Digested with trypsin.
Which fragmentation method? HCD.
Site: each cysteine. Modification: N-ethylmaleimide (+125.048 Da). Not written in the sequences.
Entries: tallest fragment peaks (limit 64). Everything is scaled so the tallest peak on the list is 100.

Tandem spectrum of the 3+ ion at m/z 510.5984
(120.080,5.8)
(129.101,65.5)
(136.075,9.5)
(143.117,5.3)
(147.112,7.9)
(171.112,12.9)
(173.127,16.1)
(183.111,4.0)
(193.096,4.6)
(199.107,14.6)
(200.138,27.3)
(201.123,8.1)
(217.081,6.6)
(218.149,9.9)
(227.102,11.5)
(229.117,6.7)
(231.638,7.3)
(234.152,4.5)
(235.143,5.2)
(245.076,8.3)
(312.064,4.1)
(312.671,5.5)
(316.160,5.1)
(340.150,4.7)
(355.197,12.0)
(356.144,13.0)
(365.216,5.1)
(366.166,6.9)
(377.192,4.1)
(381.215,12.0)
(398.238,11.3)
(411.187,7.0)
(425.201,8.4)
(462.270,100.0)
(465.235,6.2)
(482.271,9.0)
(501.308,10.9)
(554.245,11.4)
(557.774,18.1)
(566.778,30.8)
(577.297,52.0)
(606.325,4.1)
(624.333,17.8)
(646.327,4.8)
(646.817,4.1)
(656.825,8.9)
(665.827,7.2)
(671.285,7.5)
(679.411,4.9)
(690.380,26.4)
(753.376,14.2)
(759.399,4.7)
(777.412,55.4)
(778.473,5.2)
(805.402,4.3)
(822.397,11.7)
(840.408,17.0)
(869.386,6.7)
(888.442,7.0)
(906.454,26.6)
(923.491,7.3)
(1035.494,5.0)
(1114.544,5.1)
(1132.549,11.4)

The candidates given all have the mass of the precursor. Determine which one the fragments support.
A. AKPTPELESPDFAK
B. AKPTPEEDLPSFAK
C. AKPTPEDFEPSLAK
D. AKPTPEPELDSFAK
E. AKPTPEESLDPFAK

E; AKPTPEESLDPFAK. The matched b and y ions number 15 for A, 17 for B, 12 for C, 14 for D and 22 for E.

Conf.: confident
Peaks accounted for: 462.270: y4; 129.101: y1-H2O; 777.412: y7; 577.297: y5; 566.778: y10++; 200.138: b2; 906.454: y8; 690.380: y6; 557.774: y10-H2O++; 624.333: b6; 840.408: b8; 199.107: int. PT; 753.376: b7; 356.144: int. PEE; 171.112: int. PT-CO; 381.215: b4-NH3; 822.397: b8-H2O; 227.102: int. PE; 554.245: int. PTPEE; 1132.549: y10; 398.238: b4; 218.149: y2; 656.825: b12++; 425.201: int. PTPE; 201.123: y2-NH3; 147.112: y1; 671.285: int. PEESLD; 231.638: y4++; 665.827: y12++; 888.442: y8-H2O; 229.117: int. LD; 217.081: int. ES; 120.080: imm. F; 312.671: b6++; 365.216: y3; 1114.544: y10-H2O; 1035.494: y9; 759.399: y7-H2O; 606.325: b6-H2O; 377.192: b7++; 183.111: y3++